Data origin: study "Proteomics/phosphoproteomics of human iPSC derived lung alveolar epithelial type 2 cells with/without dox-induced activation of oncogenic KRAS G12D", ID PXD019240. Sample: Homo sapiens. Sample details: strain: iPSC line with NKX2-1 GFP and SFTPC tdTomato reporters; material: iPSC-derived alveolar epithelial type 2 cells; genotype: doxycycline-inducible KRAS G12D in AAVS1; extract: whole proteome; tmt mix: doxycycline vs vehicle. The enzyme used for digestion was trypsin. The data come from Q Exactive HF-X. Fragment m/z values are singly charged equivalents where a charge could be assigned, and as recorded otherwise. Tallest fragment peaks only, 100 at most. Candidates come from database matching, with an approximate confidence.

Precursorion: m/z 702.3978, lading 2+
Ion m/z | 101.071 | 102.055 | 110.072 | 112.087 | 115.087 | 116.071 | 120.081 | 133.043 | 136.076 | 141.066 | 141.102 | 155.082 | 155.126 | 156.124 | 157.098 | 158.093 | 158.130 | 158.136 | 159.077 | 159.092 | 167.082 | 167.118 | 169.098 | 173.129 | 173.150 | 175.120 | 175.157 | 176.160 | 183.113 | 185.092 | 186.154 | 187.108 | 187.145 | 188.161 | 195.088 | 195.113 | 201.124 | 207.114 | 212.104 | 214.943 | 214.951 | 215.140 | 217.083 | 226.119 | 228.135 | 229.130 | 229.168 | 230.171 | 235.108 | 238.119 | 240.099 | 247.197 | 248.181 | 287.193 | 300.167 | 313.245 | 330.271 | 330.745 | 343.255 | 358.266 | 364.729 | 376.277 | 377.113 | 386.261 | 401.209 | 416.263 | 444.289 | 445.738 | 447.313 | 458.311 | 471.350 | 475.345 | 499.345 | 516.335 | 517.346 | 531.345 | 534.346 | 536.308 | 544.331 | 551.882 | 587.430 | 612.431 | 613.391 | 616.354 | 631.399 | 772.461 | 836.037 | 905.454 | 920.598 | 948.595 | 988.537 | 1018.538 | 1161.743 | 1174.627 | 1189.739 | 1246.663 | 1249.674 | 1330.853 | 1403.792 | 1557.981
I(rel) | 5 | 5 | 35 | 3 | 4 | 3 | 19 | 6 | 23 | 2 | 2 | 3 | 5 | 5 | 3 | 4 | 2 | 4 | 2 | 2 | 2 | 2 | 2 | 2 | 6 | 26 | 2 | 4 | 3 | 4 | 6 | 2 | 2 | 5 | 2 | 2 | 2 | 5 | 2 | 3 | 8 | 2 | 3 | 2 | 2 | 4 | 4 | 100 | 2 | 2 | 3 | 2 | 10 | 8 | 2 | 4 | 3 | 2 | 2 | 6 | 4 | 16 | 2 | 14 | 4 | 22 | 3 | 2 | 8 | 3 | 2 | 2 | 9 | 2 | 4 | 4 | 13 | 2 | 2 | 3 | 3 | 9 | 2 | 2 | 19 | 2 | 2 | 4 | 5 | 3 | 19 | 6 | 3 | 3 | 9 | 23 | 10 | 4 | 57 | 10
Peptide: (+229.16)-GVLLC(+57.02)TDVAAR - firm, 99%
Mods: a TMT 6/10/11-plex tag on the N-terminus and carbamidomethylation on C5; Calculated mass: 1402.7805 Da; Error: +0.4 ppm; Intensity explained: 43%; Protein's organism: Homo sapiens; Measured neutral mass: 1402.781 Da
Fragment ions: y1+ 175.12; y4+ 416.26; y8+ 905.45; y9+ 1018.54; b1+ 287.19; b2+ 386.26; b3+ 499.35; b4+ 612.43; b5+ 772.46; b7+ 988.54; y1-NH3+ 158.09; y2-NH3+ 229.13; y3-NH3+ 300.17; a2+ 358.27; a3+ 471.35; prec+ 1403.79; immonium R-NH3 112.09; immonium C(cam) 133.04; cleaved tag 230.17